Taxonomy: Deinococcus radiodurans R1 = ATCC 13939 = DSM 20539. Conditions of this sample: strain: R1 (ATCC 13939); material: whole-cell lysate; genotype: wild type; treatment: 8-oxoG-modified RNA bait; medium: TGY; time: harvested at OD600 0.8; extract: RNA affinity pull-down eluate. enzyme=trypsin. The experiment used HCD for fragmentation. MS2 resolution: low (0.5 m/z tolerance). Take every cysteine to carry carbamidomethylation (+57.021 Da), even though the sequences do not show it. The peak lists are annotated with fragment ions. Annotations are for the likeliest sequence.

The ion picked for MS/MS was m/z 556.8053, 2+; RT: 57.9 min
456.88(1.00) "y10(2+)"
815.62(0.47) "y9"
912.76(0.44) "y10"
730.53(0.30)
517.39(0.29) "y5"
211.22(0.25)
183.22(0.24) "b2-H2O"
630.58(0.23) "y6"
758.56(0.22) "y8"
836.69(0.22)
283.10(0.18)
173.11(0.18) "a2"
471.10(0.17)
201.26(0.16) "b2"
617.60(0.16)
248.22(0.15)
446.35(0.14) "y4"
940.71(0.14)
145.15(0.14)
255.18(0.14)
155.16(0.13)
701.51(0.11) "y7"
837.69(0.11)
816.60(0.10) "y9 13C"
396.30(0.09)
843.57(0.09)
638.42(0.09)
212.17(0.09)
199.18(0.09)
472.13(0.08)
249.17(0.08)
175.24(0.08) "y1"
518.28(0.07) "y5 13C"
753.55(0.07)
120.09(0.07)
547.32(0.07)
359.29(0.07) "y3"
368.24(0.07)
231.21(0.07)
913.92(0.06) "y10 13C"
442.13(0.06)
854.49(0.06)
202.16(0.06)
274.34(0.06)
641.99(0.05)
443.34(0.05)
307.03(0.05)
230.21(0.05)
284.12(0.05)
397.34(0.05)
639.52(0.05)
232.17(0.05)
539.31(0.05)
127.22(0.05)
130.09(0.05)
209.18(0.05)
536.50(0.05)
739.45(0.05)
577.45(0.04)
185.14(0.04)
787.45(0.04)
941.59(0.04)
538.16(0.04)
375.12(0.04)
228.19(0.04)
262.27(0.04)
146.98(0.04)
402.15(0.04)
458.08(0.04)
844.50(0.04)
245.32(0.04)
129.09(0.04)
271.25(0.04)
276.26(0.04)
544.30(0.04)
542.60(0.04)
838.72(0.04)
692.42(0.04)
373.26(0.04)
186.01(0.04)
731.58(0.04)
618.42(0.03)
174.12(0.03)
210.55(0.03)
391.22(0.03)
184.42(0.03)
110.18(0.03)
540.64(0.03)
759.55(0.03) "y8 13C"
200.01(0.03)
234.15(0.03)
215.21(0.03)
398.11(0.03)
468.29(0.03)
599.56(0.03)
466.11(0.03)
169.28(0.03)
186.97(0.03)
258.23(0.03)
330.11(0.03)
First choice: AEPGGALASLAR (high, 99%)
Modified residues: none
Formula: C47H81N15O16
Monoisotopic mass: 1111.5986 Da
Mass error: -2.3 ppm
Matched intensity: 42%
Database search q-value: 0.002
Source protein: DUF4403 family protein (DR_2599, Q9RR95)
Organism: Deinococcus radiodurans
Measured neutral mass: 1111.596 Da
Residues whose order the peaks leave open: A1-E2, L10-A11